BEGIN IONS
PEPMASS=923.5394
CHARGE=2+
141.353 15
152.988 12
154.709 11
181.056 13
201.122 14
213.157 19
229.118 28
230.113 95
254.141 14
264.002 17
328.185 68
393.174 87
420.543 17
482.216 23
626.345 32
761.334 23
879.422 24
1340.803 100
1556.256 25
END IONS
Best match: TQYIPVLVDSFLPLLK (0.55) or other (0.45)
Neutral mass: 1845.064 Da
Ion assignments:
y12+	1340.803
b2+	230.113
b3+	393.174
int LVD	328.185

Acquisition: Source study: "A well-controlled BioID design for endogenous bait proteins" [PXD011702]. In terms of species, the sample is from Homo sapiens. Proteins were proteolysed with trypsin. Note that the instrument was Q Exactive. The peak lists were processed by MaxQuant, which moves fragments of known charge to their 1+ m/z.